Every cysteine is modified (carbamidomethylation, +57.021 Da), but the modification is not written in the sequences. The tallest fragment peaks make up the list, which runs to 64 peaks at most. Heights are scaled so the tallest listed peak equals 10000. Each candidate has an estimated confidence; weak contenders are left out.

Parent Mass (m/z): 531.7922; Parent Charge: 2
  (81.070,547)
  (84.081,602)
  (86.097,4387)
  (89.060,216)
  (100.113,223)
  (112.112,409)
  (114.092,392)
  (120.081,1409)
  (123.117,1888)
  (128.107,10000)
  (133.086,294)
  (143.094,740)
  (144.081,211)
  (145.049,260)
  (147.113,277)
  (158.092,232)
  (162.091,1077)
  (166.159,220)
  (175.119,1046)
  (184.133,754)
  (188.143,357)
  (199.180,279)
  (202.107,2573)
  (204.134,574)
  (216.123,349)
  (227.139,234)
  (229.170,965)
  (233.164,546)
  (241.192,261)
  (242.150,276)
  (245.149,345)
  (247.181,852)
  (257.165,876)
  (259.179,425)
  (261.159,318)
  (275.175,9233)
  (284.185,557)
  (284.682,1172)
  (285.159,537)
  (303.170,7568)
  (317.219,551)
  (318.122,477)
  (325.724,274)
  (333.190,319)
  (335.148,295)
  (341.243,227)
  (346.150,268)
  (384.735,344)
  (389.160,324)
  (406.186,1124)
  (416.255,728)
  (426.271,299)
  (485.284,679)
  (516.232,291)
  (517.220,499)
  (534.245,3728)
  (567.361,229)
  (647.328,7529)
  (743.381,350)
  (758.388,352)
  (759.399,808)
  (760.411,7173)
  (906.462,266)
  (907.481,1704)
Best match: (ac)-IFIIQACR
Match confidence: fair
Next best: (ac)-LFIIQACR - speculative
I/L variants: identical fragment masses.
What each peak is, taking the likeliest candidate: L/I immonium 86.097 | F immonium 120.081 | a1 128.107 | y1-NH3 158.092 | y1 175.119 | int. FI-CO 233.164 | int. IQ 242.150 | int. FI 261.159 | a2 275.175 | b2-H2O 285.159 | b2 303.170 | y2-NH3 318.122 | y2 335.148 | y3-NH3 389.160 | y3 406.186 | b3 416.255 | int. IIQA 426.271 | y4-H2O 516.232 | y4-NH3 517.220 | y4 534.245 | y5 647.328 | y6-NH3 743.381 | y6 760.411 | y7 907.481

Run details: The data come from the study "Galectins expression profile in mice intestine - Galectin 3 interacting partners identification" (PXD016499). Sample: Mus musculus. Recorded for this sample: strain: C57BL/6; material: jejunum enterocytes. Cleavage enzyme: trypsin. How were the ions fragmented? By HCD.